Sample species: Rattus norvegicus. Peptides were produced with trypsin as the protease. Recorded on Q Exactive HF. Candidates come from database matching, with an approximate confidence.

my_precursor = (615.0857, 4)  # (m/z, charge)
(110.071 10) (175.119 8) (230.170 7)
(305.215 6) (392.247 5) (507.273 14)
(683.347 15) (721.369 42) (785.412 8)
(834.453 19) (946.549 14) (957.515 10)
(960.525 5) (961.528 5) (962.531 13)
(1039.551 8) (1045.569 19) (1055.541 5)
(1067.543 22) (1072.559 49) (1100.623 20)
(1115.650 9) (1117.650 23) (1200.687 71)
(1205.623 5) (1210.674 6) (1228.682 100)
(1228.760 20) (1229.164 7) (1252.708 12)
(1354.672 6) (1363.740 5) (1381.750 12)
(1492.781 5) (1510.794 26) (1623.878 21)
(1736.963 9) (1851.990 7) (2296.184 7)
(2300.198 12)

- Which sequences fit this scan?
  (tmtpro)-SDVDLLEEHK(tmtpro)HEIER
Conf.: high

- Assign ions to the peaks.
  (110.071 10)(H immonium) (175.119 8)(y1) (230.170 7)(n/a)
(305.215 6)(intact tag) (392.247 5)(b1) (507.273 14)(b2)
(683.347 15)(y5) (721.369 42)(b4) (785.412 8)(n/a)
(834.453 19)(b5) (946.549 14)(n/a) (957.515 10)(n/a)
(960.525 5)(n/a) (961.528 5)(n/a) (962.531 13)(n/a)
(1039.551 8)(n/a) (1045.569 19)(n/a) (1055.541 5)(n/a)
(1067.543 22)(n/a) (1072.559 49)(n/a) (1100.623 20)(n/a)
(1115.650 9)(y6) (1117.650 23)(n/a) (1200.687 71)(n/a)
(1205.623 5)(b8) (1210.674 6)(n/a) (1228.682 100)(n/a)
(1228.760 20)(n/a) (1229.164 7)(parent^2) (1252.708 12)(y7)
(1354.672 6)(n/a) (1363.740 5)(y8-H2O) (1381.750 12)(y8)
(1492.781 5)(y9-H2O) (1510.794 26)(y9) (1623.878 21)(y10)
(1736.963 9)(y11) (1851.990 7)(y12) (2296.184 7)(n/a)
(2300.198 12)(n/a)

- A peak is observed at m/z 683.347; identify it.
  Ion: y5. m/z: 683.347. Corresponds to the last 5 residues (HEIER), charge 1+.

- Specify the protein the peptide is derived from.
  Dishevelled associated activator of morphogenesis 2 (Daam2, A0A0G2K988), residues 772 to 786; it is shared, with other genes numbering 1.

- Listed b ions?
  b1, b2, b4, b5 and b8.

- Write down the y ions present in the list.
  y1, y5, y6, y7, y8, y9, y10, y11 and y12.